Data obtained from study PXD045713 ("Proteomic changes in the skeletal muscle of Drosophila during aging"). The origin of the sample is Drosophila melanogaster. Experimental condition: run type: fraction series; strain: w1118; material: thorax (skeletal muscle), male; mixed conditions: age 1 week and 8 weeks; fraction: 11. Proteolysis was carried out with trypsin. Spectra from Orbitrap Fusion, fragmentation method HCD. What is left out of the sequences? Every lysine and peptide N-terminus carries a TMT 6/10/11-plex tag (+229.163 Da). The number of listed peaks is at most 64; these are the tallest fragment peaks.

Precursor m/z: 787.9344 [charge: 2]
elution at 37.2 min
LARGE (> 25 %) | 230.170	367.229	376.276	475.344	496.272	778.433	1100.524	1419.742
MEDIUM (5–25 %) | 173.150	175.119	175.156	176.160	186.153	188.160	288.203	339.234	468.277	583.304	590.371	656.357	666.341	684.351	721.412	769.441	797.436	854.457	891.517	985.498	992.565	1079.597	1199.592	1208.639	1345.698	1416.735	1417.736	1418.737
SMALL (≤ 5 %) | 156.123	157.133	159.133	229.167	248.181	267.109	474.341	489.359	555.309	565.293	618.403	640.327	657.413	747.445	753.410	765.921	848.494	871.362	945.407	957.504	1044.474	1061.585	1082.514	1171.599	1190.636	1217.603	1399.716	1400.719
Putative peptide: HESTLGMDVK (confidence 99%)
Elemental formula: C62[13C]8H117N15[15N]2O21S
Mass error: +0.2 ppm
Share of listed intensity explained: 77%
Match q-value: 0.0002
Neutral mass: 1573.854 Da
Peak identities:
230.170,cleaved tag
475.344,y2+
376.276,y1+
1100.524,b8+
367.229,b1+
496.272,b2+
778.433,y5+
684.351,b4+
1079.597,y8+
1208.639,y9+
583.304,b3+
339.234,a1+
797.436,b5+
854.457,b6+
891.517,y6+
590.371,y3+
992.565,y7+
666.341,b4-H2O+
721.412,y4+
468.277,a2+
769.441,a5+
656.357,a4+
985.498,b7+
1199.592,b9+
555.309,a3+
1190.636,y9-H2O+
957.504,a7+
565.293,b3-H2O+
1082.514,b8-H2O+
1061.585,y8-H2O+
1171.599,a9+